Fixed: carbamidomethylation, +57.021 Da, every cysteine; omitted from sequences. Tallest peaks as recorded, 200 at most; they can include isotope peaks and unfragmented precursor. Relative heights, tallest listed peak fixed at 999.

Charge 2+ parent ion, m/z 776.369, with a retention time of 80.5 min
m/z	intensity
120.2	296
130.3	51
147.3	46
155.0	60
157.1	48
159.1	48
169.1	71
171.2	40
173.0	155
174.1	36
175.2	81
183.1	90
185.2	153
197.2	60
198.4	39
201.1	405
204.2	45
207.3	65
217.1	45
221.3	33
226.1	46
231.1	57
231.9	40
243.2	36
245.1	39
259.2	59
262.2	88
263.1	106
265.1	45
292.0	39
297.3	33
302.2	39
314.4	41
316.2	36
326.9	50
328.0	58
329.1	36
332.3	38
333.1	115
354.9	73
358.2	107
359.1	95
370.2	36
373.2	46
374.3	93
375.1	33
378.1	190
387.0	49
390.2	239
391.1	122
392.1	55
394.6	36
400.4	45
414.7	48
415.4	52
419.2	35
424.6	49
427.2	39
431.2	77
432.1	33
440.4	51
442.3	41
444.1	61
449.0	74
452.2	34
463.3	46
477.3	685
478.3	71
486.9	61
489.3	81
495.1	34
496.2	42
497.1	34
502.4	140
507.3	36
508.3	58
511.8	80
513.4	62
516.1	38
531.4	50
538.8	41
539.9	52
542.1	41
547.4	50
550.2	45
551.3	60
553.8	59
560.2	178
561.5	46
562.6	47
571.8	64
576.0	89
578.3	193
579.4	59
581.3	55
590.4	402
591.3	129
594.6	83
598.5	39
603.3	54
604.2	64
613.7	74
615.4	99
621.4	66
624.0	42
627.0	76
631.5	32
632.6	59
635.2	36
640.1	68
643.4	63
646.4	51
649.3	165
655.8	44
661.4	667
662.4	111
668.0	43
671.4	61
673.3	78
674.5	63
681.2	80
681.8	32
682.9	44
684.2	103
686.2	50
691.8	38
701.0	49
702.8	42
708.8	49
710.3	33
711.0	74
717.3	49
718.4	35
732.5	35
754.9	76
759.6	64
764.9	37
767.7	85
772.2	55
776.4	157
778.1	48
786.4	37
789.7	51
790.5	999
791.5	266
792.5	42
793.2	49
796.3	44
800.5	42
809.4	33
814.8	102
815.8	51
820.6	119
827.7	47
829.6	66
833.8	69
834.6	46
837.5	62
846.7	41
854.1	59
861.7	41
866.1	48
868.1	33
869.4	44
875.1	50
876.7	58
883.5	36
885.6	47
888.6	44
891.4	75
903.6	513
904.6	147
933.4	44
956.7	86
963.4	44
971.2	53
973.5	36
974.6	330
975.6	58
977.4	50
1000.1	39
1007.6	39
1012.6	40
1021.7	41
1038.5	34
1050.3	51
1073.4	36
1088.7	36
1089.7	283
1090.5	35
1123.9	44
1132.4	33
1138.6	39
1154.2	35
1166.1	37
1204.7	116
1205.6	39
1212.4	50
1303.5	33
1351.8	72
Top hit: AEFDDALEALSGASR
Probability correct: 99%
Modified residues: none
Chemical formula: C65H102N18O26
Monoisotopic mass: 1550.7213 Da
Cleavages seen: 13 of 14
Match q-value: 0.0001
Taxon: Methylorubrum extorquens
Interpreted peaks:
175.2,y1
262.2,y2
333.1,y3
390.2,y4
477.3,y5
590.4,y6
661.4,y7
790.5,y8
903.6,y9
974.6,y10
1089.7,y11
1204.7,y12
1351.8,y13
201.1,b2
463.3,b4
578.3,b5
649.3,b6
891.4,b8
183.1,b2-H2O
560.2,b5-H2O
173.0,a2
767.7,prec-H2O²⁺
120.2,imm(F)
478.3,y5 M+1
579.4,b5 M+1
591.3,y6 M+1
662.4,y7 M+1
791.5,y8 M+1
904.6,y9 M+1
975.6,y10 M+1
1090.5,y11 M+1
1205.6,y12 M+1

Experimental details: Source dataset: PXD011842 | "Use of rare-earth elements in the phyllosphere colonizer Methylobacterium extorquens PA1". The sample material stems from Methylorubrum extorquens PA1. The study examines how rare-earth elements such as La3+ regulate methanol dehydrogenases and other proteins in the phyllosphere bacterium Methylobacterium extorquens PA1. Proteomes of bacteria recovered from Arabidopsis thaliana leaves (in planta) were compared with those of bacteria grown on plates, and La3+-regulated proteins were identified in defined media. Conditions of this sample: strain: PA1; material: bacterial cells. Peptides were produced with trypsin as the protease. Acquisition details: instrument Orbitrap Fusion, fragmentation HCD. Low-resolution MS/MS; allow 0.5 m/z on fragment masses.